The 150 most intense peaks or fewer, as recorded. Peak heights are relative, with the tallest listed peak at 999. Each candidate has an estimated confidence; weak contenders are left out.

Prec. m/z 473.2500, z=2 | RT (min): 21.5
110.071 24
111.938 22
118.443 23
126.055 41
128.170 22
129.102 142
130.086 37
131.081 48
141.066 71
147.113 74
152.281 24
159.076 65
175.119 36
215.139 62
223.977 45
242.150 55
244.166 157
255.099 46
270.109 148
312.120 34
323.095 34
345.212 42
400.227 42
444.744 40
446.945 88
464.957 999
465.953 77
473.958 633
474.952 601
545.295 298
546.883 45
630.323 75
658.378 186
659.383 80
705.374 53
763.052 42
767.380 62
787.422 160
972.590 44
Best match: ASELAETPK
Confidence: 99%
Not ruled out: none found
Modifications: none
Elemental formula: C40H68N10O16
Calculated mass: 944.4815 Da
Mass error: +4.2 ppm
Explained intensity: 32%
Bond coverage: 6 of 8
Protein match: Speckle targeted PIP5K1A-regulated poly(A) polymerase (TUT1, Q9H6E5)
Taxon: Homo sapiens
Measured neutral mass: 944.485 Da
Residues whose order the peaks leave open: A1-S2, A5-E6
Assignments: y1 at 147.113 | y2 at 244.166 | y3 at 345.212 | y5 at 545.295 | y6 at 658.378 | y7 at 787.422 | b2 at 159.076 | y1-H2O at 129.102 | y1-NH3 at 130.086 | b2-H2O at 141.066 | b3-H2O at 270.109 | a2 at 131.081 | y6 iso1 at 659.383

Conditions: The sample was taken from Homo sapiens. Proteins were proteolysed with trypsin. Peptides were fragmented with HCD.